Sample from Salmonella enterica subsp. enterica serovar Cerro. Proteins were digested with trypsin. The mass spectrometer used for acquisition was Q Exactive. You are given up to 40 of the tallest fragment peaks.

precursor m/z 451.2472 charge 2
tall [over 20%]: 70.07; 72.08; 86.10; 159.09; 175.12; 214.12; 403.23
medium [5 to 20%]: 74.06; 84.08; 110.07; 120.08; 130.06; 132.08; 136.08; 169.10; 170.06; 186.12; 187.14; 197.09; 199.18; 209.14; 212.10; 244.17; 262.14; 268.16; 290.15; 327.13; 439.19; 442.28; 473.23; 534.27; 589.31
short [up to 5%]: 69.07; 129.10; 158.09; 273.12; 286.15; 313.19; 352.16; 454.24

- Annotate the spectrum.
  175.12 y1, 290.15 y2, 403.23 y3, 589.31 y4, 214.12 b2, 313.19 b3, 158.09 y1-NH3, 273.12 y2-NH3, 286.15 y4-H2O++, 197.09 b2-NH3, 186.12 a2, 72.08 imm V, 86.10 imm L/I, 159.09 imm W

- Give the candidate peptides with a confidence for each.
  VNVWIDR (confidence 98%)

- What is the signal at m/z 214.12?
  What appears at m/z 214.12 is b2, namely the first 2 residues (VN), charge 1+.

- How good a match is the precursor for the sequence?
  m/z (calc) = 451.2482; error = -2.1 ppm.

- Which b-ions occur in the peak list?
  b2 and b3.